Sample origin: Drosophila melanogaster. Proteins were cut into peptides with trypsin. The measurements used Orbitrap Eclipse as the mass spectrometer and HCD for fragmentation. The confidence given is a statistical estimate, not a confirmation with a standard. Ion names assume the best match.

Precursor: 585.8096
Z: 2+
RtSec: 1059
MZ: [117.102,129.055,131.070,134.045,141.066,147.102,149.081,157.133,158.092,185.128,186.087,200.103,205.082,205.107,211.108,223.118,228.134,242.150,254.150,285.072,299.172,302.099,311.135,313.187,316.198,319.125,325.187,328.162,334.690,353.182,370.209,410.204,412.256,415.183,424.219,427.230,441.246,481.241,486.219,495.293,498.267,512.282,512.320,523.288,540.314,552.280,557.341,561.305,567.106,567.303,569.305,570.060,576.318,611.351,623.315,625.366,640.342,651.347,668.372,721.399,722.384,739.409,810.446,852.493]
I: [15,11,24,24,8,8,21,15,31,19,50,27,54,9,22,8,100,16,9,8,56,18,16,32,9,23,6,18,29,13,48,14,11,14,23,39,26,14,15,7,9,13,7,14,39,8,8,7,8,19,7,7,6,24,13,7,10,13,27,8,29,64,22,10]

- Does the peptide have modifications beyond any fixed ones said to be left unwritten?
  Modifications to report: none.

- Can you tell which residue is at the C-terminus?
  Aspartate (D).

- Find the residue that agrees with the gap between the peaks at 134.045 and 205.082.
  The separation is 71.037, consistent with alanine (A) at residue mass 71.037.

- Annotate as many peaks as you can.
  - 134.045: y1
- 157.133: internal-AL-CO
- 158.092: internal-NA-CO
- 185.128: internal-AL
- 186.087: internal-NA
- 200.103: internal-QA
- 205.082: y2
- 211.108: b2-NH3
- 228.134: b2
- 242.150: internal-QL
- 299.172: b3
- 302.099: y3-NH3
- 313.187: internal-AQL
- 319.125: y3
- 328.162: internal-QAQ
- 370.209: internal-QLQ
- 410.204: b4-NH3
- 415.183: y4-NH3
- 427.230: b4
- 441.246: internal-QAQL
- 486.219: y5-NH3
- 512.320: a5
- 523.288: b5-NH3
- 540.314: b5
- 651.347: b6-NH3
- 668.372: b6
- 721.399: b7-H2O
- 722.384: b7-NH3
- 739.409: b7
- 852.493: b8

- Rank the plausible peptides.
  VQAQLQALNAD - 0.99

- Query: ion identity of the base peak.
  m/z 228.134: b2, the first 2 residues (VQ), charge 1+.

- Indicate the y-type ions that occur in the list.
  y1, y2 and y3.